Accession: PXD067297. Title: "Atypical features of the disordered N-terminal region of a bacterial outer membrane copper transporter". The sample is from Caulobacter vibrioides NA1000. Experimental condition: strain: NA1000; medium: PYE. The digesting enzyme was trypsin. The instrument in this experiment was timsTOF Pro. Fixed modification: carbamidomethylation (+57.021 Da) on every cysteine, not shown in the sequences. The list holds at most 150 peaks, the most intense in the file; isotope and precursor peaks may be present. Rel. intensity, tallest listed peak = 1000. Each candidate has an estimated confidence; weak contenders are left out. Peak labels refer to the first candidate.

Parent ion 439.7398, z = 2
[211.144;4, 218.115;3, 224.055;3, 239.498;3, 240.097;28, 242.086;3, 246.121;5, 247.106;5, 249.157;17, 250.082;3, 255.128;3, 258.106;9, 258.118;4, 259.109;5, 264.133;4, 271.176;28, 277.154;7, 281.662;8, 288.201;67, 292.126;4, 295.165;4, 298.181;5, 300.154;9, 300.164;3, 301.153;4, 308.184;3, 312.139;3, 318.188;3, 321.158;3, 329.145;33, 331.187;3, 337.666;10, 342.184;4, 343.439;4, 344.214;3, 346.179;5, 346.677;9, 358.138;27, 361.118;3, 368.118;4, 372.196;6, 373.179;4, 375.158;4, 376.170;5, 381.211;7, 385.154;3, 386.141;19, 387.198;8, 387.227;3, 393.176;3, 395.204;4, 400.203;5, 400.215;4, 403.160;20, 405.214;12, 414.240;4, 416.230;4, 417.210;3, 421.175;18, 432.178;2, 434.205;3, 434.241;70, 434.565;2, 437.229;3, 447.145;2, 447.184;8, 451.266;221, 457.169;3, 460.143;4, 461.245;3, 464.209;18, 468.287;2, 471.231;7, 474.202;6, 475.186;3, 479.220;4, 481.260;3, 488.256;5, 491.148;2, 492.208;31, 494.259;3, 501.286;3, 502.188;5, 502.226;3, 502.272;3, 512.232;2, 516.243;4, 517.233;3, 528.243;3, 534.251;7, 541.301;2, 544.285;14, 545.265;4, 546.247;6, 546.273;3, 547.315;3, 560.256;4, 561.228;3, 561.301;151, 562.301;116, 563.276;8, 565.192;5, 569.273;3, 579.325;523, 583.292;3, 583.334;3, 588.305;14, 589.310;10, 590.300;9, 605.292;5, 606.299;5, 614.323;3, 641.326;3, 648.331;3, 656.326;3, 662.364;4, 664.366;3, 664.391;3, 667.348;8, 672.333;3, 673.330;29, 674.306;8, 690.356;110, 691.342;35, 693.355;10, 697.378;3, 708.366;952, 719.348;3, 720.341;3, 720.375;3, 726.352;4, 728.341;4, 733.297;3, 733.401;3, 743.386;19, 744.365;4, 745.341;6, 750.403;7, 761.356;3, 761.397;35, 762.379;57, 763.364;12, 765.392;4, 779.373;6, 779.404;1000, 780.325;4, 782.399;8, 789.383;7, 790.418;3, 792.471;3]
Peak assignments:
288.201 → y(2) +LR
451.266 → y(3) +Y
579.325 → y(4) +Q
708.366 → y(5) +E
779.404 → y(6) +A
300.154 → b(3) +VAE
271.176 → y(2)-NH3
434.241 → y(3)-NH3
690.356 → y(5)-H2O
691.342 → y(5)-NH3
761.397 → y(6)-H2O
762.379 → y(6)-NH3
240.097 → internal EQ-H2O
249.157 → internal YL-CO
258.106 → internal EQ
277.154 → internal YL
329.145 → internal AEQ
403.160 → internal EQY-H2O
405.214 → internal QYL
421.175 → internal EQY
492.208 → internal AEQY
534.251 → internal EQYL
Sequence: VAEQYLR
Probability: 99%
Elemental formula: C39H63N11O12
Theoretical neutral mass: 877.4658 Da
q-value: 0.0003
Precursor neutral mass: 877.465 Da
Residues whose order the peaks leave open: L6-R7